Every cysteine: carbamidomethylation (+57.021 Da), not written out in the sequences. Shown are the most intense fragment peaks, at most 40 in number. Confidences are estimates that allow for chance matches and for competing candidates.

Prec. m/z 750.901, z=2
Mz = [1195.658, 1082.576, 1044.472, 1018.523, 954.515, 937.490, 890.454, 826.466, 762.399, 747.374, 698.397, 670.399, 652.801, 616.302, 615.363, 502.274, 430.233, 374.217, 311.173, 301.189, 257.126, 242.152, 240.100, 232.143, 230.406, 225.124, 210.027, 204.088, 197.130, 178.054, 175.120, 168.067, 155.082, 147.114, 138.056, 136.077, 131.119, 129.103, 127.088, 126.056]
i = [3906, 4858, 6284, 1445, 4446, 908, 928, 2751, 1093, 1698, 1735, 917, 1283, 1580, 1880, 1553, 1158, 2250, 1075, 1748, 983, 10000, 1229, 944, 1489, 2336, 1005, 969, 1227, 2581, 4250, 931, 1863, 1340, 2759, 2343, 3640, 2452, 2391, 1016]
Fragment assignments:
| m/z | ion |
|---|---|
| 175.120 | y1 |
| 374.217 | y3 |
| 502.274 | y4 |
| 615.363 | y5 |
| 762.399 | y6 |
| 890.454 | y7 |
| 1018.523 | y8 |
| 242.152 | b2 |
| 698.397 | y6-64 |
| 954.515 | y8-64 |
| 1082.576 | y9-64 |
| 1195.658 | y10-64 |
| 225.124 | b2-17 |
Candidate sequences: {"LQIQQQM[Oxidation]LQAQR": "high"}
Calculated monoisotopic mass: 1499.7878 Da
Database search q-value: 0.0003
Measured neutral mass: 1499.787 Da

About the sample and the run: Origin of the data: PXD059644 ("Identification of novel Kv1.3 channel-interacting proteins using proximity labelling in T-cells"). Sample organism: Homo sapiens. Experimental condition: strain: Jurkat clone E6-1; material: cells; medium: RPMI-1640 with 10% FBS. Digestion: trypsin. Which instrument? Q Exactive. Note that fragments of known charge are reported as if singly charged.